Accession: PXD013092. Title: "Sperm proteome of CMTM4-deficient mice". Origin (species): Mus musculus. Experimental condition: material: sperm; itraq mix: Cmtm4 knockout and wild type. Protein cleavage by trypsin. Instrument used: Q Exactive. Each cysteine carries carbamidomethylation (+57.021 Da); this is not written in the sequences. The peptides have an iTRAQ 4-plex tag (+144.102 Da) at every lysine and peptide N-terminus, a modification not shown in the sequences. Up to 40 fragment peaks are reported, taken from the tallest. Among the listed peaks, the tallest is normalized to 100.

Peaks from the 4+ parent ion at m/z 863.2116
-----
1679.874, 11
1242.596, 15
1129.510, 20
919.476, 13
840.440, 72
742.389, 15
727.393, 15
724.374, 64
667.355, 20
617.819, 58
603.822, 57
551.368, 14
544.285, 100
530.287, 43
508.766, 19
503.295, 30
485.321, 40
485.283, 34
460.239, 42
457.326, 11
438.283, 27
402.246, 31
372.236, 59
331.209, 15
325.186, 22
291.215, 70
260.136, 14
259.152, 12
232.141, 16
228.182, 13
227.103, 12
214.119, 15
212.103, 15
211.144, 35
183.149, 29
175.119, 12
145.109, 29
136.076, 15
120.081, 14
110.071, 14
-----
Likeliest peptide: DSENKGPAFVNPLIPENKEEEELFK, probability 99%
Modified residues: only the fixed ones
Precursor error: -1.2 ppm
Matched intensity: 66%
Backbone bonds with an ion: 12 of 24
From protein: Acyl-coenzyme A thioesterase 9, mitochondrial (Acot9, Q9R0X4)
Protein positions: 207-231
Taxon: Mus musculus
Order not fixed by the main ion series: S2-G6, P12-I14, P15-E16, N17-E22
Ions assigned: imm. F at 120.081, cleaved tag at 145.109, internal PL-28 at 183.149, internal PL at 211.144, internal NP at 212.103, internal VN at 214.119, internal PE at 227.103, a1 at 232.141, b1 at 260.136, y1 at 291.215, internal NPL at 325.186, internal KE at 402.246, y2 at 438.283, b6^2+ at 460.239, b7^2+ at 508.766, b8^2+ at 544.285, y3 at 551.368, b9^2+ at 617.819, b10^2+ at 667.355, b11^2+ at 724.374, y9^2+ at 727.393, internal PENKE at 742.389, y11^2+ at 840.440, b6 at 919.476, y11 at 1679.874